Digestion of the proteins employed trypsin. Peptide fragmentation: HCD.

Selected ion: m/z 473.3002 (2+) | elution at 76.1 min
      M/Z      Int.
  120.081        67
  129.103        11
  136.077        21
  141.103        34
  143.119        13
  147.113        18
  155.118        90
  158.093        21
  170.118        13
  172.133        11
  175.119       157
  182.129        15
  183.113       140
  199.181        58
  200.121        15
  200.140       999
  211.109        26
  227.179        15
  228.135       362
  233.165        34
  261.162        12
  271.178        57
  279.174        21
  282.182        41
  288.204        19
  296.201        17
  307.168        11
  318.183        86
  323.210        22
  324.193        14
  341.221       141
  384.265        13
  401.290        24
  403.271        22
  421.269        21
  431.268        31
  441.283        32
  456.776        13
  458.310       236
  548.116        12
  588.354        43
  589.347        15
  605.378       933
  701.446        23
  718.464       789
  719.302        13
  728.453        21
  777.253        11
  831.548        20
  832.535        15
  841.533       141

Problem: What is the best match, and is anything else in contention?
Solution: NLIFGLLR
Estimated confidence: 0.99
Runners-up: -

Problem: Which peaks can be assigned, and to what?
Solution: [(120.081, "F immonium"), (158.093, "y1-NH3"), (175.119, "y1"), (200.140, "a2"), (211.109, "b2-NH3"), (228.135, "b2"), (233.165, "int IF-CO"), (261.162, "int IF"), (271.178, "y2-NH3"), (288.204, "y2"), (318.183, "int IFG"), (323.210, "b3-H2O"), (324.193, "b3-NH3"), (341.221, "b3"), (384.265, "y3-NH3"), (401.290, "y3"), (431.268, "int LIFG"), (441.283, "y4-NH3"), (458.310, "y4"), (588.354, "y5-NH3"), (605.378, "y5"), (718.464, "y6"), (831.548, "y7")]

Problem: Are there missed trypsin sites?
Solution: No.

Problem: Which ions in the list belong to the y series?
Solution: y1, y2, y3, y4, y5, y6 and y7.

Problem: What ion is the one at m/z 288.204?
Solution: m/z 288.204 = y2; the last 2 residues (LR), charge 1+.